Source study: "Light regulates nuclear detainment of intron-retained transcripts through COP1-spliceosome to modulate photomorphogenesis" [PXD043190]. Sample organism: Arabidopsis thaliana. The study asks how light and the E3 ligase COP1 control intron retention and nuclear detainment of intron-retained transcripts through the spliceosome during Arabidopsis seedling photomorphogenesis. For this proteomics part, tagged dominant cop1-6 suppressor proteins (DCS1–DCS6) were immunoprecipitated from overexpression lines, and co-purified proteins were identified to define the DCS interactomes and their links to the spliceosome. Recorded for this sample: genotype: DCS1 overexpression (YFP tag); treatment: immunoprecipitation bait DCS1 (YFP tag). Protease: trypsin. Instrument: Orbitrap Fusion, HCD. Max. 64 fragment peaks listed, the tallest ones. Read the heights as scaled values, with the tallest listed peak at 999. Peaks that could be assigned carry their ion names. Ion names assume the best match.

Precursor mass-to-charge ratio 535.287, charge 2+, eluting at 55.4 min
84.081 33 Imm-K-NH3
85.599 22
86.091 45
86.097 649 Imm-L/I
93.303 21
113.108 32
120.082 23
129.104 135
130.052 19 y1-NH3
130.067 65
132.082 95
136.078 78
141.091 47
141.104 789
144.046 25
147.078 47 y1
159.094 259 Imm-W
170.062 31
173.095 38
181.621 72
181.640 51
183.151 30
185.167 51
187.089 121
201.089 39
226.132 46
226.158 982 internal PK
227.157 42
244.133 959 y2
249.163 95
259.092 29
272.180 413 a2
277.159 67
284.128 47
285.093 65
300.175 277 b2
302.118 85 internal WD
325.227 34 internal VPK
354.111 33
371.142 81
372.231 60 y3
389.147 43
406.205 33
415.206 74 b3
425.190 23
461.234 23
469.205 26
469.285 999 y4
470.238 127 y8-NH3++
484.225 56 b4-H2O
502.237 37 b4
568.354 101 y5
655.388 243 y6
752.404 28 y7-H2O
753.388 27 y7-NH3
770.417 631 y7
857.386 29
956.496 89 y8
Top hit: IWDSVPKPQ
Confidence: confident, 99%
Molecular formula: C50H76N12O14
Explained intensity: 71%
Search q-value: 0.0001
Measured neutral mass: 1068.559 Da
Cleavage: one end was not made by the enzyme